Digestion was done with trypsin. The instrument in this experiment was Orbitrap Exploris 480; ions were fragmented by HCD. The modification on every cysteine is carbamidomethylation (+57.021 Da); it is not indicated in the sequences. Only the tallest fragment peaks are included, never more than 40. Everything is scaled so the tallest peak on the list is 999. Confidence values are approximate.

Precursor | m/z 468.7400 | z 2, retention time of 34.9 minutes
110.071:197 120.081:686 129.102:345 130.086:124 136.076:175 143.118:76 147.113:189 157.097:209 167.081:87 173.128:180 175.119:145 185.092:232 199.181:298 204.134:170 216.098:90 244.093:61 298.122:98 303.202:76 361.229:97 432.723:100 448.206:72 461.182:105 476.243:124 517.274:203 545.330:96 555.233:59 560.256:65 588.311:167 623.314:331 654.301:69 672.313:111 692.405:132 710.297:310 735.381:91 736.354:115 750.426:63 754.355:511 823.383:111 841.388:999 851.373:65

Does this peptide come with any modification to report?
Yes, namely deamidation on N6.

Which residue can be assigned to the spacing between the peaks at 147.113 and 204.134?
A gap of 57.021 fits glycine (G), residue mass 57.021.

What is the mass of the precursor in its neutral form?
The value is 935.465 Da, the product of (m/z − 1.00728) and 2.

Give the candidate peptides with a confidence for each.
LIFDEN(+0.98)GK
Certainty: almost certain, 98%

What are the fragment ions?
mz,ion
120.081,F immonium
129.102,y1-H2O
130.086,y1-NH3
147.113,y1
199.181,a2
204.134,y2
448.206,y4
710.297,y6
823.383,y7

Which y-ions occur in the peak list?
y1, y2, y4, y6 and y7.

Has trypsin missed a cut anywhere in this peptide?
None were missed.

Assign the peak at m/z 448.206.
The peak at m/z 448.206 belongs to y4, i.e. the last 4 residues (ENGK), charge 1+.